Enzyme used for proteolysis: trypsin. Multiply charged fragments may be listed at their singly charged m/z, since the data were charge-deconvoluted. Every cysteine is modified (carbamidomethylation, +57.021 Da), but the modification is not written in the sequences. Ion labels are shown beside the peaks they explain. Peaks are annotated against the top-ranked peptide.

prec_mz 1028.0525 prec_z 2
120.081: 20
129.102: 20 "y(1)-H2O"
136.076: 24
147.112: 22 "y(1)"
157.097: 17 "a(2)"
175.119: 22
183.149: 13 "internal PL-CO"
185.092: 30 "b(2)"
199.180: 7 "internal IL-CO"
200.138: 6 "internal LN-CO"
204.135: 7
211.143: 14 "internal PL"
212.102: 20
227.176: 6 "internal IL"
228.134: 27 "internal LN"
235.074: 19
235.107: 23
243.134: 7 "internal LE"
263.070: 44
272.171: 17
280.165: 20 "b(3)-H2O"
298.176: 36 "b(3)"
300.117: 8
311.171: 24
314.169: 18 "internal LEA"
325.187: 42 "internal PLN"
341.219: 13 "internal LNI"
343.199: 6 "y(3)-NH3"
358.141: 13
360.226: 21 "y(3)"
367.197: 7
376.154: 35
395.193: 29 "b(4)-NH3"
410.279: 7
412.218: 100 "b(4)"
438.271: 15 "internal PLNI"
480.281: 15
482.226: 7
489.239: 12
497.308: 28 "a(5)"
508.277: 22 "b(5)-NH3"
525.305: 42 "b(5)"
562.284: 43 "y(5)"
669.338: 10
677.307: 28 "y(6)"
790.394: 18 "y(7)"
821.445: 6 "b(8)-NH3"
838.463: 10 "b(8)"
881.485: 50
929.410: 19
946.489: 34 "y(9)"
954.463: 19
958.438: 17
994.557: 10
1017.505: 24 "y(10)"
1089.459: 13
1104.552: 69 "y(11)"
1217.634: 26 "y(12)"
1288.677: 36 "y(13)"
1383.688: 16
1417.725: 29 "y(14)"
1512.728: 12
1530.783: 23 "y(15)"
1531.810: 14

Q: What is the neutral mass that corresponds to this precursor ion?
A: 2054.090 Da. Working: subtract the proton mass 1.00728 from the m/z, then multiply by 2.

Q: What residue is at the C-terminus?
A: Lysine [K].

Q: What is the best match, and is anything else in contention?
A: SPLNILEAISAGVLDSDNVK (very high, 99%)

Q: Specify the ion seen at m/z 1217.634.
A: The m/z 1217.634 peak is y(12), meaning the last 12 residues (ISAGVLDSDNVK), charge 1+.